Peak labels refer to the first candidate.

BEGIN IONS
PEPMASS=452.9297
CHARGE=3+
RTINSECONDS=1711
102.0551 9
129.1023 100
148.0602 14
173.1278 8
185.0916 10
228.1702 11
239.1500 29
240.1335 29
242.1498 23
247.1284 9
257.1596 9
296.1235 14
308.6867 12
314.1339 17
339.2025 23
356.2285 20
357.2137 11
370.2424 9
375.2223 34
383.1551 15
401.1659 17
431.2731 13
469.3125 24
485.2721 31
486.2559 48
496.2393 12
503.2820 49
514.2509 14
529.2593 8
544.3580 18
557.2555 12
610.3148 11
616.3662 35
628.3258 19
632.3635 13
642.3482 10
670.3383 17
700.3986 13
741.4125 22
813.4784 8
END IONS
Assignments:
y1+ 148.06
y2+ 247.13
y3+ 375.22
y4+ 503.28
y5+ 616.37
y5++ 308.69
b2+ 228.17
b6+ 628.33
b7+ 741.41
y3-H2O+ 357.21
y4-H2O+ 485.27
y4-NH3+ 486.26
b6-H2O+ 610.31
PS internal 185.09
IQ internal 242.15
QK internal 257.16
PSE-H2O internal 296.12
PSE internal 314.13
QKV internal 356.23
IQK internal 370.24
PSES internal 401.17
IQKV internal 469.31
PSESL internal 514.25
Imm-E 102.06
Call: VKPSESLIQKVE 98%
Modified residues: none
Elemental formula: C60H105N15O20
Calculated mass: 1355.7660 Da
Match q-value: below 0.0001
Taxon: Sordaria macrospora
Order taken from the database: V1-K2, P3-S6

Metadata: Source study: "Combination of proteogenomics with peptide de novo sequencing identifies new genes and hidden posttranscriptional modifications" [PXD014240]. Sample organism: Sordaria macrospora. Conditions of this sample: strain: R19027 (wild type); genotype: wild type; genome: PRJNA391581; material: mycelium; time: 7 days; medium: BMM liquid medium; method: trypsin digestion, pH 8. The proteins had been digested by trypsin.